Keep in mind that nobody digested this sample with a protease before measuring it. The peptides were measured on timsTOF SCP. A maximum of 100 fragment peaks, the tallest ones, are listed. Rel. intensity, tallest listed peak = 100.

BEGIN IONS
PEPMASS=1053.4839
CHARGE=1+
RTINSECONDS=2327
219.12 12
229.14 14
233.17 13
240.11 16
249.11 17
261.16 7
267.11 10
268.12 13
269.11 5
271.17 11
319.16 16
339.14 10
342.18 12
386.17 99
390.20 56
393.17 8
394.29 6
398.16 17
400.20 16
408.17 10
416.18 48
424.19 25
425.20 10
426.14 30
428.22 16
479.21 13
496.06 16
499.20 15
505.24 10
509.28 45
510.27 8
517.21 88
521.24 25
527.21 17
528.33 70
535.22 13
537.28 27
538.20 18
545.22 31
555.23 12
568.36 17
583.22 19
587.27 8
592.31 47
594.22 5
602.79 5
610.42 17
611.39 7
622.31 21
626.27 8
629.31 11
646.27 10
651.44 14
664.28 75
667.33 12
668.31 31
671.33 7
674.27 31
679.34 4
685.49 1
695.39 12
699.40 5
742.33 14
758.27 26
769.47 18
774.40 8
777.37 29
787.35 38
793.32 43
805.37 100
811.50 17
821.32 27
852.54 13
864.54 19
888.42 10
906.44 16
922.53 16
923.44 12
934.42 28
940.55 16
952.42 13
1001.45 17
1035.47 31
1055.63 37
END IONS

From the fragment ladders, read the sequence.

Precursor m/z 1053.4839 at 1+ works out to 1052.477 Da neutral mass.

The y series goes from the C-terminus, and its starting value is water plus a proton (19.018):
y2 249.11: +230.09 = a gap that could be E + T, or M + V
y3 386.17: +137.06 = H
y4 517.21: +131.04 = M
y5 664.28: +147.07 = F
y6 793.32: +129.04 = E
Delta mass, final y ion to intact peptide (MH+): 260.16 = a gap that could be F + L/I

b series, N-terminal end first, starting from the mass of a proton (1.007):
b2 261.16: +260.15 = a gap that could be F + L/I
b3 390.20: +129.04 = E
b4 537.28: +147.08 = F
b5 668.31: +131.03 = M
b6 805.37: +137.06 = H
b7 934.42: +129.05 = E
Last b ion to whole peptide (MH+, less water): 101.05 = T

These steps get as far as <260.15>EFMHET, leaving the gaps open.

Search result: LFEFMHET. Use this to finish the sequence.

260.15 Da is LF, whose residues add up to 260.152.
The whole peptide comes to 1052.464 Da, against 1052.477 measured.

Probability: 0.99
Matched peaks: 805.37 = b6, 386.17 = y3, 517.21 = y4, 664.28 = y5, 390.20 = b3, 416.18 = int FMH, 509.28 = a4, 793.32 = y6, 1035.47 = precursor-18, 545.22 = int EFMH, 668.31 = b5, 777.37 = a6, 934.42 = b7, 537.28 = b4, 424.19 = int FEF, 249.11 = y2, 499.20 = y4-18, 233.17 = a2, 555.23 = int FEFM, 425.20 = int FEF 13C, 408.17 = int EFM, 646.27 = y5-18, 510.27 = a4 13C, 261.16 = b2